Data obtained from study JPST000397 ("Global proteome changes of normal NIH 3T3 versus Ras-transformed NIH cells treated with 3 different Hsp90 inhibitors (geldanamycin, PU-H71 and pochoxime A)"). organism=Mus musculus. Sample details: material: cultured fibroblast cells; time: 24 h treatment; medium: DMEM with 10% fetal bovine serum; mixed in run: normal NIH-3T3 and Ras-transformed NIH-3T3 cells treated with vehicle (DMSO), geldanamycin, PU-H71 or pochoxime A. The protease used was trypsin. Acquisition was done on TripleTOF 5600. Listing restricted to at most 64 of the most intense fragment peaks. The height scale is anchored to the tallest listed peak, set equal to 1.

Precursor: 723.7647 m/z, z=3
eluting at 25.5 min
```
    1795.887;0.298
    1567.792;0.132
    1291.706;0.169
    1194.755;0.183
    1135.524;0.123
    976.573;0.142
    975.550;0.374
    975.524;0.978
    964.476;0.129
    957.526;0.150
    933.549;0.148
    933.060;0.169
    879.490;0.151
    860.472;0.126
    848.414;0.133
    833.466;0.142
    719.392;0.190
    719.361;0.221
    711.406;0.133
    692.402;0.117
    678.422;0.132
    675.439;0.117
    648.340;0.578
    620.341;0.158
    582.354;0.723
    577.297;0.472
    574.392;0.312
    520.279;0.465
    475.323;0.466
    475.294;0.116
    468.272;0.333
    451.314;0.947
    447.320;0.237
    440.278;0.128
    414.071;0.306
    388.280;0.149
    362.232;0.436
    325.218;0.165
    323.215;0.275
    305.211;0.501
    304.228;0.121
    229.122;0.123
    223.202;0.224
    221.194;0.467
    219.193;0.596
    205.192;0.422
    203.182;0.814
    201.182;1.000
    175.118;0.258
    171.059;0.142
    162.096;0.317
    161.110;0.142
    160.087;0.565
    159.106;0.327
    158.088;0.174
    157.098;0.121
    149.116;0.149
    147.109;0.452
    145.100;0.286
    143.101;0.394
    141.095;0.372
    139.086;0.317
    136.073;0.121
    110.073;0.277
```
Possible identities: {"[+304.2054]-GLVTSK[+304.2054]PTLATMSVR": 0.90}
Modified residues: an iTRAQ 8-plex tag on the N-terminus and an iTRAQ 8-plex tag on K6; Chemical formula: C81[13C]14H169N25[15N]2O27S; Calculated monoisotopic mass: 2168.2812 Da; Intensity explained: 19%; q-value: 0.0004; From protein: Nischarin (Nisch, Q80TM9); Protein positions: 235-249; Organism: Mus musculus; Order taken from the database: S5-K6, P7-V14
Peak annotations: 175.118 [y1] | 305.211 [cleaved tag] | 362.232 [b1] | 447.320 [a2] | 475.323 [b2] | 574.392 [b3] | 675.439 [b4] | 860.472 [y8-18] | 957.526 [y9-18] | 975.524 [y9] | 1194.755 [b6]